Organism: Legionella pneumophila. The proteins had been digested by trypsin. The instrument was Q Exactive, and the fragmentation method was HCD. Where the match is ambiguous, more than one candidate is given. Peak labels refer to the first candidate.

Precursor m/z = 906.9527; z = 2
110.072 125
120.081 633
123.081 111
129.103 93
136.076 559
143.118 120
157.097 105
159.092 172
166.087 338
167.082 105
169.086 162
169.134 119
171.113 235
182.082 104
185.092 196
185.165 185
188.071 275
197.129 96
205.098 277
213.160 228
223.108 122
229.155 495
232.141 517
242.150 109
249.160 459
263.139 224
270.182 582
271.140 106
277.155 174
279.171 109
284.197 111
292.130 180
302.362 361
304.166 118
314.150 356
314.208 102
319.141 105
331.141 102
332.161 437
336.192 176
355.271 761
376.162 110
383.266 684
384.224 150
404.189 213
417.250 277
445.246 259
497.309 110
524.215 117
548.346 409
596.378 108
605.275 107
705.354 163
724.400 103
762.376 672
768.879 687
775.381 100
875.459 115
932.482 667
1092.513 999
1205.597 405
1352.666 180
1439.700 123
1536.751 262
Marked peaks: 232.141 (y2 +GR), 404.189 (y4 +GD), 705.354 (y7 +STI), 762.376 (y8 +G), 875.459 (y9 +L), 932.482 (y10 +G), 1092.513 (y11 +C[+57.0215]), 1205.597 (y12 +I), 1352.666 (y13 +F), 1439.700 (y14 +S), 1536.751 (y15 +P), 768.879 (y15++), 277.155 (b2 +LY), 249.160 (a2), 143.118 (internal-GL-CO), 157.097 (internal-PS-CO), 167.082 (internal-PS-H2O), 171.113 (internal-GL), 185.092 (internal-PS), 314.150 (internal-PSF-H2O), 332.161 (internal-PSF), 445.246 (internal-PSFI), 605.275 (internal-PSFIC[+57.0215]), 120.081 (immonium F), 136.076 (immonium Y)
Proposed peptides:
* LYPSFIC[+57.0215]GLGSTIGDGR [0.99]
Modified residues: carbamidomethylation on C7 | Calculated monoisotopic mass: 1811.8876 Da | Precursor error: +1.8 ppm | Share of listed intensity explained: 52% | Observed mass: 1811.891 Da